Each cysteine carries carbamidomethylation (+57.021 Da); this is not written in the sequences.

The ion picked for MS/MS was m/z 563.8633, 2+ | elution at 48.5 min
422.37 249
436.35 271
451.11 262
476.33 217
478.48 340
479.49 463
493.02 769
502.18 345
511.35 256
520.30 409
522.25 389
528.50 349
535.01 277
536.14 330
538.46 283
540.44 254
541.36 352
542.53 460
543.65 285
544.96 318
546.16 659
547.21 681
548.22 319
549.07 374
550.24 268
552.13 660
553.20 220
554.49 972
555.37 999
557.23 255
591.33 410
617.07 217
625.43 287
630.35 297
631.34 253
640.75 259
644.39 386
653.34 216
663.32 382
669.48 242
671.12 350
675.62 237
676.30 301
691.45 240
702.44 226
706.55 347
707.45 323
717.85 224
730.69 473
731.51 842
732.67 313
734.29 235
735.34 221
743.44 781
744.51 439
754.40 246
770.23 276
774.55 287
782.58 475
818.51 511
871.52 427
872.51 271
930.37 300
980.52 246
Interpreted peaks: 502.18: y(4), 630.35: y(5) +Q, 743.44: y(6) +L, 871.52: y(7) +K, 436.35: y(7)^2, 493.02: y(8)^2 +I, 528.50: y(9)^2 +A, 625.43: b(6), 754.40: b(7) +E, 980.52: b(9) +LL, 744.51: y(6) M+1, 872.51: y(7) M+1
Putative peptide: AAIKLQELLK
Confidence: very strong, 99%
Lower-ranked matches: none
Elemental formula: C52H95N13O14; Mass error: -0.1 ppm; Cleavages seen: 8 of 9; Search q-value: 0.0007; Source protein: Ribosome-binding protein 1 (Rrbp1, Q99PL5); Taxon: Mus musculus; Measured neutral mass: 1125.712 Da; Order not fixed by the main ion series: none

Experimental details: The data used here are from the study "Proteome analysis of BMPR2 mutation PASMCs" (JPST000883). Sample: Mus musculus. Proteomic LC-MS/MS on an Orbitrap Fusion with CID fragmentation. Sample conditions: material: pulmonary artery smooth muscle cells; treatment: hypoxia. Proteolysis was carried out with trypsin. MS used: Orbitrap Fusion ETD. Fragment masses are of low resolution, good to about 0.5 m/z.